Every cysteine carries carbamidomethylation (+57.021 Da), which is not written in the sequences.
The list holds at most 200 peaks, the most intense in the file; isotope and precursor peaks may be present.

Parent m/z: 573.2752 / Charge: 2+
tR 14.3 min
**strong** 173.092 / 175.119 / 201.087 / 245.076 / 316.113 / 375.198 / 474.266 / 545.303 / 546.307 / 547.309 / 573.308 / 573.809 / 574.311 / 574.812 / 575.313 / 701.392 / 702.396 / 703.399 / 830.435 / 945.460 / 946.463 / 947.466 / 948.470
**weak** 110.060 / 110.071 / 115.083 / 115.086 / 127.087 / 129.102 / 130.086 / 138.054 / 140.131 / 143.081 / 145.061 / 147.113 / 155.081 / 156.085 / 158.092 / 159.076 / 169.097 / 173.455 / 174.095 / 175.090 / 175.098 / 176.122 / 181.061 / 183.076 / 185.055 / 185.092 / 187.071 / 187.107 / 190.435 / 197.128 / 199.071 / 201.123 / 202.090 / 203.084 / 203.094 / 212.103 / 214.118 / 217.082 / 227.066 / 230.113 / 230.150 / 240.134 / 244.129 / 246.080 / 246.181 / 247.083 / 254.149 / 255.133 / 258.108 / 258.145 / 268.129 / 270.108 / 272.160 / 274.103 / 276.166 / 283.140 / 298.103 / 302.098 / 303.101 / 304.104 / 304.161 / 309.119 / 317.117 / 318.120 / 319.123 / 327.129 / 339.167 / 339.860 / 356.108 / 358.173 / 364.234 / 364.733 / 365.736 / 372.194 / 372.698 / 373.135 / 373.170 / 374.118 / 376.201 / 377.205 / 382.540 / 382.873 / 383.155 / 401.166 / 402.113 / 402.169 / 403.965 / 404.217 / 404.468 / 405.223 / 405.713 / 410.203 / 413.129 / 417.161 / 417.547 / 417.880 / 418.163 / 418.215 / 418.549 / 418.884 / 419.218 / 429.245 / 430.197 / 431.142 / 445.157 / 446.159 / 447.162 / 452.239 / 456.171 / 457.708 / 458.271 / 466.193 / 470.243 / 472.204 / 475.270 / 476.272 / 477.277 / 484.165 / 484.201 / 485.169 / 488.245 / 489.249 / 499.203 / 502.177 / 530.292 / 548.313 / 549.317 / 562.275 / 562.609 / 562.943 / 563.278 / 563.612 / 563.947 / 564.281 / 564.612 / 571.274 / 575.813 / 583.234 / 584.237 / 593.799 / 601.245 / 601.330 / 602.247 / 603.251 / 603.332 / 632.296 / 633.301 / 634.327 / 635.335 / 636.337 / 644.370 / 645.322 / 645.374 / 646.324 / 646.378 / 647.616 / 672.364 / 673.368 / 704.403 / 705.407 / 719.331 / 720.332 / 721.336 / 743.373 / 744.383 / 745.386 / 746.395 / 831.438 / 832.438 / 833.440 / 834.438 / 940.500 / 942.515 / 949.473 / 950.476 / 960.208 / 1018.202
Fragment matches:
y1-NH3+ 158.092
int EG-CO 159.076
a2+ 173.092
a2+ M+1 174.095
y1+ 175.119
y1+ M+1 176.122
b2-H2O+ 183.076
int EG 187.071
b2+ 201.087
b2+ M+1 202.090
int ED-CO 217.082
int ED-H2O 227.066
int ED 245.076
int ED M+1 246.080
b3-H2O+ 298.103
int DEG 302.098
int DEG M+1 303.101
y2+ 304.161
b3+ 316.113
b3+ M+1 317.117
b3+ M+2 318.120
b3+ M+3 319.123
int EDE-H2O 356.108
y3-NH3+ 358.173
int EDE 374.118
y3+ 375.198
y3+ M+1 376.201
y3+ M+2 377.205
int DEGV 401.166
int DEGV M+1 402.169
a4+ 417.161
a4+ M+1 418.163
int EDEG 431.142
b4+ 445.157
b4+ M+1 446.159
y4+ 474.266
y4+ M+1 475.270
y4+ M+2 476.272
y4+ M+3 477.277
b5-H2O+ 484.165
b5-H2O+ M+1 485.169
b5+ 502.177
y5+ 545.303
y5+ M+1 546.307
y5+ M+2 547.309
y5+ M+3 548.313
b6-H2O+ 583.234
b6-H2O+ M+1 584.237
b6+ 601.245
b6+ M+1 602.247
b6+ M+2 603.251
y6+ 644.370
y6+ M+1 645.374
y6+ M+2 646.378
y7+ 701.392
y7+ M+1 702.396
y7+ M+2 703.399
y7+ M+3 704.403
y8+ 830.435
y8+ M+1 831.438
y8+ M+2 832.438
y8+ M+3 833.440
y9+ 945.460
y9+ M+1 946.463
y9+ M+2 947.466
y9+ M+3 948.470
Peptide: AEDEGVAVAER
Reliability: firm, 99%
Monoisotopic mass: 1144.5360 Da
Matched intensity: 56%
Cleavages seen: 9 of 10
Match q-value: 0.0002
Stretches of unproven order: A1-E2

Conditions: Cleaved with trypsin. Setup: Orbitrap Fusion, HCD.